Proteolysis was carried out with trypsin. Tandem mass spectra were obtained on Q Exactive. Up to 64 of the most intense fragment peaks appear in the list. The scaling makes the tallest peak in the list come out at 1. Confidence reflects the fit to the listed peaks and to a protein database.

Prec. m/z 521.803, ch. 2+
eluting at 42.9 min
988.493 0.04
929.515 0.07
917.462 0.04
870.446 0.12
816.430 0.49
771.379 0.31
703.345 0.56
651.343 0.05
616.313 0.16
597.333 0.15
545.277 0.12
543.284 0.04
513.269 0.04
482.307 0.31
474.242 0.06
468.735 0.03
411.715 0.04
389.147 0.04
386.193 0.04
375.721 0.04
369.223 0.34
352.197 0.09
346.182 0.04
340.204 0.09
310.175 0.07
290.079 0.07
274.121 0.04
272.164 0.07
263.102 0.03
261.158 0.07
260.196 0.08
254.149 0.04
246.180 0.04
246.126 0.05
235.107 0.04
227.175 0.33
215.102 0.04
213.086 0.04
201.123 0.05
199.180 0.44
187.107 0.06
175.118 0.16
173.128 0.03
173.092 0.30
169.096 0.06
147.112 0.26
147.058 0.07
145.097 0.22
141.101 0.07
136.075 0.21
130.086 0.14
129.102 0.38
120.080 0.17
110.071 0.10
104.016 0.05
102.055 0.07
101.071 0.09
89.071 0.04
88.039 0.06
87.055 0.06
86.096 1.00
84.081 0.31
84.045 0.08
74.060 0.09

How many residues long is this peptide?
Peptide length = 10 residues.

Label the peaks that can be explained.
- 84.05: imm. Q-NH3
- 86.10: imm. L/I
- 87.06: imm. N
- 101.07: imm. Q
- 175.12: y1
- 199.18: a2
- 227.18: b2
- 346.18: y3
- 474.24: y4
- 545.28: y5
- 616.31: y6
- 703.35: y7
- 816.43: y8
- 929.52: y9

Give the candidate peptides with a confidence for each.
1) ILISAAQGNR | 99%

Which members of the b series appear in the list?
b2.

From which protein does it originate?
Annexin (MEDL_9613, A0A8S3QEI1), residues 342 to 351.